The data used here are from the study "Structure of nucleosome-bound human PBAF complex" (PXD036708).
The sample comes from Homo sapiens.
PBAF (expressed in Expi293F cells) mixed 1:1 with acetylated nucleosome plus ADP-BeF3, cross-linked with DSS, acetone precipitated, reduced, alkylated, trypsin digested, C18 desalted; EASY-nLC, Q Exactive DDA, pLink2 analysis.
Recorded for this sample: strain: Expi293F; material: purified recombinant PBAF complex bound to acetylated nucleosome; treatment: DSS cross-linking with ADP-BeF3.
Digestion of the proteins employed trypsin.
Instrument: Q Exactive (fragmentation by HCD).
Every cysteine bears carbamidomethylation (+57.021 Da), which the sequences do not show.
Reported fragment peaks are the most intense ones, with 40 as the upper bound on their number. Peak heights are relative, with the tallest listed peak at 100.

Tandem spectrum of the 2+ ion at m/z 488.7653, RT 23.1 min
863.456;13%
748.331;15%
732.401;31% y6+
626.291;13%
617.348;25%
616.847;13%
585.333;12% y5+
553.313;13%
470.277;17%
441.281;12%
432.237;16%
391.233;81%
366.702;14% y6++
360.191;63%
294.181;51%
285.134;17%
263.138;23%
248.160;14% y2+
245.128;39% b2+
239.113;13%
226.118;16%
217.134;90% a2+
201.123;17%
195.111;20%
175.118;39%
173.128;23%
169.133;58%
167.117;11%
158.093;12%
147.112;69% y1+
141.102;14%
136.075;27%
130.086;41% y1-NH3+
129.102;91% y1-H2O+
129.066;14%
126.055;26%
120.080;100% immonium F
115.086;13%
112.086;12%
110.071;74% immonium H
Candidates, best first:
#1 LMFHTVTK [98%]
Elemental formula: C45H73N11O11S | Theoretical neutral mass: 975.5212 Da | Precursor error: -5.2 ppm | Organism: Homo sapiens | Precursor neutral mass: 975.516 Da | Specificity: one end was not made by the enzyme | Residues whose order the peaks leave open: L1-M2, H4-V6